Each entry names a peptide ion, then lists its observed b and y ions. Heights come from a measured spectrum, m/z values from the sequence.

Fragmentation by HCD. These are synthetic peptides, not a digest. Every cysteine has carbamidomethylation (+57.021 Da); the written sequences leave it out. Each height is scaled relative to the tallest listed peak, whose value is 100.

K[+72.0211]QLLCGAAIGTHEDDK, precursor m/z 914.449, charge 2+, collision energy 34
147.113 : 5.6 y1
262.140 : 13.1 y2
329.182 : 100.0 b2
442.266 : 77.3 b3
506.209 : 8.3 y4
555.350 : 14.0 b4
643.268 : 19.4 y5
744.316 : 14.1 y6
801.337 : 58.3 y7
914.421 : 38.8 y8
985.458 : 21.4 y9
1056.496 : 12.7 y10
1113.517 : 42.9 y11

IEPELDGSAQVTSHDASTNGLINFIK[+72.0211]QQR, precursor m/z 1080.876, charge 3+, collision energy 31
175.119 : 23.2 y1
243.134 : 100.0 b2
303.178 : 14.5 y2
340.187 : 46.5 b3
372.722 : 2.2 y5++
431.236 : 37.1 y3
446.256 : 4.6 y6++
469.229 : 15.3 b4
503.277 : 8.0 y7++
559.819 : 2.3 y8++
582.313 : 9.1 b5
616.362 : 3.7 y9++
631.352 : 49.3 y4
697.340 : 7.8 b6
744.436 : 37.1 y5
754.362 : 1.9 b7
790.365 : 6.0 b15++
825.884 : 2.3 b16++
841.394 : 1.0 b8
891.505 : 25.1 y6
912.431 : 1.2 b9
976.945 : 1.1 b19++
1005.548 : 80.4 y7
1040.490 : 1.4 b10
1101.069 : 0.7 y19++
1118.632 : 39.1 y8
1231.716 : 6.3 y9
1272.644 : 0.8 y23++
1288.737 : 74.0 y10
1327.638 : 2.9 b13
1469.725 : 0.7 b27++
1579.724 : 2.7 b15
1737.793 : 2.3 b17

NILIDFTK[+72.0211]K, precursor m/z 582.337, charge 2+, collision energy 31
147.113 : 54.0 y1
228.134 : 85.5 b2
298.176 : 2.3 y4++
341.218 : 31.6 b3
347.229 : 25.0 y2
448.277 : 17.7 y3
468.774 : 0.3 y7++
525.316 : 2.0 y8++
569.329 : 1.2 b5
595.345 : 21.4 y4
710.372 : 45.2 y5
817.445 : 0.4 b7
823.456 : 44.2 y6
936.540 : 100.0 y7
1017.562 : 0.3 b8

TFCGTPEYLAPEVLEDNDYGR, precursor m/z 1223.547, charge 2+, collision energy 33
175.119 : 22.9 y1
232.140 : 7.3 y2
249.123 : 13.1 b2
395.204 : 48.9 y3
409.154 : 10.4 b3
466.175 : 7.5 b4
567.223 : 5.7 b5
624.274 : 42.8 y5
739.301 : 13.6 y6
868.343 : 6.9 y7
981.427 : 13.9 y8
1080.496 : 8.2 y9
1306.591 : 100.0 y11
1377.628 : 39.2 y12
1490.712 : 13.8 y13
1653.776 : 8.3 y14
1879.871 : 15.6 y16

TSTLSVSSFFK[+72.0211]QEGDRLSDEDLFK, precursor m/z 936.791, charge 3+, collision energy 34
147.113 : 39.0 y1
189.087 : 19.3 b2
290.135 : 15.0 b3
294.181 : 55.9 y2
326.171 : 8.8 y5++
403.219 : 6.4 b4
407.265 : 32.1 y3
522.292 : 8.2 y4
651.335 : 27.5 y5
949.960 : 9.4 y15++
1023.494 : 18.7 y16++
1067.010 : 35.4 y17++
1079.519 : 53.5 b19++
1110.526 : 100.0 y18++
1122.579 : 20.8 y9
1160.061 : 33.9 y19++
1203.577 : 46.4 y20++
1260.119 : 10.9 y21++
1294.627 : 19.4 y11

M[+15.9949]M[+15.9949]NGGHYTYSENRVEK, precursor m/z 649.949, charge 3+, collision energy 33
147.113 : 42.0 y1
276.155 : 8.3 y2
295.078 : 25.9 b2
323.188 : 10.8 y5++
375.224 : 4.7 y3
387.709 : 3.4 y6++
431.225 : 6.7 y7++
512.757 : 12.7 y8++
531.325 : 4.3 y4
563.280 : 13.1 y9++
644.812 : 15.9 y10++
645.368 : 32.4 y5
713.341 : 23.9 y11++
741.852 : 11.2 y12++
770.363 : 83.3 y13++
774.410 : 30.2 y6
861.442 : 91.1 y7
1024.506 : 91.5 y8
1125.553 : 100.0 y9
1288.617 : 42.7 y10

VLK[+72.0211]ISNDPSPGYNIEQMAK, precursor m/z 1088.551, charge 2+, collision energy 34
147.113 : 11.2 y1
213.160 : 10.8 b2
218.150 : 11.5 y2
349.190 : 9.9 y3
413.276 : 100.0 b3
477.249 : 6.6 y4
526.360 : 3.4 b4
606.292 : 14.6 y5
613.392 : 2.5 b5
719.376 : 4.8 y6
833.419 : 11.5 y7
996.482 : 3.2 y8
1053.503 : 4.0 y9
1150.556 : 28.4 y10
1334.641 : 32.8 y12
1449.668 : 3.6 y13
1650.743 : 3.2 y15

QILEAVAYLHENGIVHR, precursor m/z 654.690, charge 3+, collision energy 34
175.119 : 44.1 y1
242.150 : 35.7 b2
312.178 : 16.5 y2
355.234 : 7.4 b3
411.246 : 17.6 y3
481.252 : 57.5 y8++
484.277 : 6.8 b4
524.330 : 3.8 y4
537.794 : 21.0 y9++
555.314 : 1.5 b5
581.352 : 17.9 y5
619.325 : 23.8 y10++
634.338 : 1.4 b11++
654.844 : 46.5 y11++
695.395 : 49.3 y6
704.378 : 25.5 y12++
739.897 : 45.8 y13++
804.418 : 28.5 y14++
824.437 : 80.8 y7
860.960 : 40.1 y15++
917.502 : 3.0 y16++
961.496 : 100.0 y8
1074.580 : 44.0 y9
1237.644 : 28.1 y10
1308.681 : 28.2 y11
1407.749 : 3.4 y12
1478.786 : 3.6 y13

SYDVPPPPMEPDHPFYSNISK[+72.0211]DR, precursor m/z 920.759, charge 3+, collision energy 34
175.119 : 33.0 y1
251.103 : 33.4 b2
366.130 : 100.0 b3
562.251 : 4.3 b5
577.294 : 14.4 y4
649.822 : 14.7 y10++
690.378 : 6.4 y5
718.352 : 3.3 y11++
824.392 : 12.0 y13++
888.913 : 5.7 y14++
891.453 : 22.3 y7
954.433 : 7.2 y15++
1002.960 : 26.9 y16++
1051.486 : 68.5 y17++
1054.516 : 28.8 y8
1100.012 : 39.9 y18++
1148.539 : 37.6 y19++
1201.585 : 19.4 y9
1298.638 : 35.1 y10
1435.696 : 29.0 y11
1647.776 : 17.8 y13

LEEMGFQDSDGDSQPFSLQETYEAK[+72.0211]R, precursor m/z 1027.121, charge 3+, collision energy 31
175.119 : 100.0 y1
243.134 : 34.3 b2
288.161 : 0.9 y4++
372.177 : 33.4 b3
375.235 : 23.2 y2
420.217 : 1.9 y6++
446.272 : 37.8 y3
548.767 : 7.2 y8++
560.238 : 13.1 b5
575.315 : 59.8 y4
605.309 : 9.1 y9++
707.307 : 22.1 b6
722.359 : 10.3 y11++
738.378 : 83.8 y5
770.886 : 87.3 y12++
835.365 : 16.4 b7
839.426 : 87.5 y6
878.431 : 6.2 y14++
935.945 : 2.3 y15++
950.392 : 12.9 b8
968.468 : 96.4 y7
1037.424 : 1.8 b9
1065.485 : 5.3 y18++
1096.527 : 88.9 y8
1209.473 : 1.9 b11
1209.611 : 44.3 y9
1296.643 : 22.2 y10
1324.500 : 4.7 b12
1411.532 : 2.8 b13
1539.590 : 16.4 b14
1540.764 : 36.1 y12
1755.855 : 2.9 y14
1783.712 : 1.7 b16

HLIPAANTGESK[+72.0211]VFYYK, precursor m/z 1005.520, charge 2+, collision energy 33
147.113 : 11.6 y1
251.150 : 100.0 b2
310.176 : 13.1 y2
364.234 : 26.2 b3
473.239 : 6.4 y3
620.308 : 7.7 y4
1091.548 : 5.2 b11
1293.636 : 4.9 y10

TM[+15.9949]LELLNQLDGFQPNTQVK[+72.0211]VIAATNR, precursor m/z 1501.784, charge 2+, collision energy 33
175.119 : 19.7 y1
249.090 : 31.0 b2
289.162 : 7.8 y2
362.174 : 21.7 b3
390.210 : 30.7 y3
461.247 : 40.1 y4
491.217 : 36.0 b4
532.284 : 75.9 y5
604.301 : 22.7 b5
645.368 : 62.6 y6
717.385 : 12.8 b6
744.436 : 25.1 y7
944.552 : 37.3 y8
959.487 : 7.5 b8
1043.621 : 18.6 y9
1171.679 : 10.4 y10
1272.727 : 7.0 y11
1483.823 : 100.0 y13
1611.881 : 14.7 y14
1815.971 : 17.4 y16
1930.998 : 8.0 y17